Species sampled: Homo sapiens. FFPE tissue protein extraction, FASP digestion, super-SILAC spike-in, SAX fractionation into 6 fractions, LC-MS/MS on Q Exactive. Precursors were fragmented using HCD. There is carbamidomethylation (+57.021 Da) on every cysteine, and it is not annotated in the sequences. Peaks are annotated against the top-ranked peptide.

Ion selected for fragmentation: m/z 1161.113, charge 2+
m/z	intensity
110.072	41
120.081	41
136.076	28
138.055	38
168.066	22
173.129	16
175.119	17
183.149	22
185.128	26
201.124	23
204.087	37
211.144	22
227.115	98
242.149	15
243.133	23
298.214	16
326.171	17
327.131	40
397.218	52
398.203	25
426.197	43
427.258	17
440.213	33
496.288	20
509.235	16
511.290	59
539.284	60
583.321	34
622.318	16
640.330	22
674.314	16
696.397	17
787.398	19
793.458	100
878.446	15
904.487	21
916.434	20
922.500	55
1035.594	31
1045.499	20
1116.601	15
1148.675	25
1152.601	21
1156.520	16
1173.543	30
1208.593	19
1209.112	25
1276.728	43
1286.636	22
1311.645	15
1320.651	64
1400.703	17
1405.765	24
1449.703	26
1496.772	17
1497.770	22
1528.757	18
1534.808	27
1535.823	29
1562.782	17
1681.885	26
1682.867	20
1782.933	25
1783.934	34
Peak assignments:
H immonium	110.072
F immonium	120.081
VT-CO internal	173.129
a2	183.149
AL internal	185.128
VT internal	201.124
b2	211.144
y2	227.115
GAL internal	242.149
IE internal	243.133
ALI internal	298.214
b3	326.171
PDN internal	327.131
y4	397.218
PDNV internal	426.197
ALIE internal	427.258
b4	440.213
y5	496.288
a5	511.290
b5	539.284
y6	583.321
b6-H2O	622.318
b6	640.330
PDNVTF internal	674.314
y7	696.397
b7	787.398
y8	793.458
y9-H2O	904.487
b8	916.434
y9	922.500
y10	1035.594
b9	1045.499
y11	1148.675
precursor-NH3^2	1152.601
b11-NH3	1156.520
b11	1173.543
y13	1276.728
b12	1286.636
y14	1405.765
b14	1528.757
y15	1534.808
y15+i	1535.823
y16	1681.885
y17	1782.933
y17+i	1783.934
Top candidate: LPDNVTFEEGALIEPLSVGIHA
P(correct): 0.99
Elemental formula: C105H165N25O34
Theoretical neutral mass: 2320.1951 Da
Species: Homo sapiens
Order not fixed by the main ion series: L1-P2, G10-A11, G19-I20, H21-A22